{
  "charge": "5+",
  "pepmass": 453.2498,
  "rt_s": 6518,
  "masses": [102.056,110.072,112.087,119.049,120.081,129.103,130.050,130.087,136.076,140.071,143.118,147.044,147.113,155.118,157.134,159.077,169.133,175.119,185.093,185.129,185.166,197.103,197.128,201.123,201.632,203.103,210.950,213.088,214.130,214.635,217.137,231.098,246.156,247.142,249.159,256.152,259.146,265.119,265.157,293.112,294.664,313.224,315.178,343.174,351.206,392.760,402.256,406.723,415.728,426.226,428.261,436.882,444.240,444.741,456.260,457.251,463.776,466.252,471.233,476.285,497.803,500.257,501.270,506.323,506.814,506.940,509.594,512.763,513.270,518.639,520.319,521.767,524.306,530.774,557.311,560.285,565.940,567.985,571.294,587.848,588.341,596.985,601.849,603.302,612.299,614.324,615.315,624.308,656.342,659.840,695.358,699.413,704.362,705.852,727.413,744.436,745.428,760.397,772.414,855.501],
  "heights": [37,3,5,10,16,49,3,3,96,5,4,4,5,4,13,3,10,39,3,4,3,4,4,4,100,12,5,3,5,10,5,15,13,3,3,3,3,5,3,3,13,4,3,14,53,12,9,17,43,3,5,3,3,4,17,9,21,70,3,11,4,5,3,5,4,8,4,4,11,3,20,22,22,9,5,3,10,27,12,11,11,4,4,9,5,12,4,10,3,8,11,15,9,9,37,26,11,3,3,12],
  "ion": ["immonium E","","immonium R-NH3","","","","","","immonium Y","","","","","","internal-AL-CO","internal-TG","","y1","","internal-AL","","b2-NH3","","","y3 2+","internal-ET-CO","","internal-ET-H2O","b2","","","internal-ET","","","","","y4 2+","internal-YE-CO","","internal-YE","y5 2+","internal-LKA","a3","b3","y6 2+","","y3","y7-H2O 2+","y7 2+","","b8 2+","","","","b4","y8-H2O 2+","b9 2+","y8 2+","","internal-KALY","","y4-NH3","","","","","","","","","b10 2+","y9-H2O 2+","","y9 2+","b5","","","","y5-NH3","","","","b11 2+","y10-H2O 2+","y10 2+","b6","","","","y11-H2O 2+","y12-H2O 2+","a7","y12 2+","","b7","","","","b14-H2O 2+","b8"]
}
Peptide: GRELTGLKALYETELADARR
Conf.: secure
Competing matches: nothing close
Mods: none; Error: -0.1 ppm; Matched intensity: 67%; Protein match: Lamin-B1 (LMNB1, P20700); Precursor neutral mass: 2261.213 Da; Residues whose order the peaks leave open: G1-R2, A18-R19

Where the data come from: Organism(s): Homo sapiens. Sample details: material: peripheral blood mononuclear cells; treatment: inflammatory stimulation plus dexamethasone; extract: nuclear proteins; method: Q Exactive LC-MS/MS. The sample was digested using trypsin. How were the ions fragmented? By HCD.